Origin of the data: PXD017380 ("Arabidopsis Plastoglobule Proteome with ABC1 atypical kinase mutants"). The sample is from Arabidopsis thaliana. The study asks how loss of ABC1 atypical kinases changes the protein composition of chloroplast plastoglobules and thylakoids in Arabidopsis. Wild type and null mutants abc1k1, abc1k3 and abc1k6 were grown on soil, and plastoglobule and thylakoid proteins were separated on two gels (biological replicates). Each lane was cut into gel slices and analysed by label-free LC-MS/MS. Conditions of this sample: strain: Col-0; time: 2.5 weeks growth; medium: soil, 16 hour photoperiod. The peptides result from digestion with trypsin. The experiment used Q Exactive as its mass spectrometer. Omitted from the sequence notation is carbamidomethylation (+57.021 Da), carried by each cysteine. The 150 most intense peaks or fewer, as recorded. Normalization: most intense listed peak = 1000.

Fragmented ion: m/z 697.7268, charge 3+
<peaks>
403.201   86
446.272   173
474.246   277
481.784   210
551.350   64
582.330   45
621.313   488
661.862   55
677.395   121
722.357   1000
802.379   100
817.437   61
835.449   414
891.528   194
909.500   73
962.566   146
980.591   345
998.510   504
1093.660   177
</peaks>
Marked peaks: 403.201 = y3 +NNR; 474.246 = y4 +A; 621.313 = y5 +F; 722.357 = y6 +T; 835.449 = y7 +L; 998.510 = y8 +Y; 551.350 = b5; 980.591 = b10; 1093.660 = b11 +L; 817.437 = y7-H2O; 677.395 = b7-H2O; 891.528 = b9-H2O; 962.566 = b10-H2O; 582.330 = internal PLNLGS
Sequences that fit:
1) LPLNLGSITALYLTFANNR | 0.90
Modified residues: none
Chemical formula: C96H155N25O27
Precursor error: +2.9 ppm
Matched intensity: 87%
Bond coverage: 8 of 18
Observed mass: 2090.159 Da
Residues the ladder does not order: L1-L5, G6-A10, N17-R19